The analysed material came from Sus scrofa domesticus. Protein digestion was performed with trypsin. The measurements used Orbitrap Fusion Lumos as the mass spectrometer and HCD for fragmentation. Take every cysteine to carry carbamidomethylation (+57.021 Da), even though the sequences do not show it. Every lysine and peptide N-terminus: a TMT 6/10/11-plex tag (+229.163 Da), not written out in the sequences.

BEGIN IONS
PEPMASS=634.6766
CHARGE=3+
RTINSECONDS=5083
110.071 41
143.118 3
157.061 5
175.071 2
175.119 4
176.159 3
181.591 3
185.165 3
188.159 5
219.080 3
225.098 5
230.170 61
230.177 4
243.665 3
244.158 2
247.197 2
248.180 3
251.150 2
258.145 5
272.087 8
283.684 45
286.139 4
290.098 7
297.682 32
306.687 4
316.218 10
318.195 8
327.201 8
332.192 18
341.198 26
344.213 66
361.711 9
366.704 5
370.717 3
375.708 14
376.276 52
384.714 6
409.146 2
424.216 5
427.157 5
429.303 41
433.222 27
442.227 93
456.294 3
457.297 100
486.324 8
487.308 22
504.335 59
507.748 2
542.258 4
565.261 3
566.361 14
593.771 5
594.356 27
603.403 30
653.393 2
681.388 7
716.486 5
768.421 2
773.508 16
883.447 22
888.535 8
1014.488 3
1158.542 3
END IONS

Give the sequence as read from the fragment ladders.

The precursor sits at m/z 634.6766 with charge 3+, so the neutral mass is 1901.008 Da.

The y series goes from the C-terminus, and its starting value is water plus a proton (19.018):
y1 376.276: +357.258 = K(+229.16)
y2 504.335: +128.059 = Q
y3 603.403: +99.068 = V
y4 716.486: +113.083 = L/I
y5 773.508: +57.022 = G
y6 888.535: +115.027 = a gap consistent with D
End of the y ladder to MH+: 1013.48 = a gap (residues unknown)

b series, reading in from the N-terminus, initial value a proton (1.007):
b1 344.213: +343.206 = N with the terminal +229.16
b2 457.297: +113.084 = L/I
b3 594.356: +137.059 = H
b4 681.388: +87.032 = S
b5 768.421: +87.033 = S
b6 883.447: +115.026 = D
b7 1014.488: +131.041 = M

That gives NLHSSDM[gap 115.027]GLVQK; these steps do not settle the rest. Each L may be isoleucine.

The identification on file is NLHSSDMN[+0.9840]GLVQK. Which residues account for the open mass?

Gap 115.027 -> N[+0.9840] (115.027)
Peptide mass: 1901.008 Da (calculated).

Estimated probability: 0.99
Explained peaks:
  376.276 y1 +K
  504.335 y2 +Q
  603.403 y3 +V
  716.486 y4 +L
  773.508 y5 +G
  888.535 y6 +N[+0.9840]
  344.213 b1 +N
  457.297 b2 +L
  594.356 b3 +H
  297.682 b3^2
  681.388 b4 +S
  341.198 b4^2
  768.421 b5 +S
  384.714 b5^2
  883.447 b6 +D
  442.227 b6^2
  1014.488 b7 +M
  507.748 b7^2
  565.261 b8^2 +N[+0.9840]
  593.771 b9^2 +G
  486.324 y2-H2O
  487.308 y2-NH3
  244.158 y2-NH3^2
  332.192 b4-H2O^2
  375.708 b5-H2O^2
  433.222 b6-H2O^2
  316.218 a1
  429.303 a2
  566.361 a3
  653.393 a4
  157.061 int. SS-H2O
  175.071 int. SS
  225.098 int. HS
  251.150 int. LH
  272.087 int. SSD-H2O
  286.139 int. N[+0.9840]GL
  290.098 int. SSD
  427.157 int. HSSD
  110.071 imm. H
  230.170 intact tag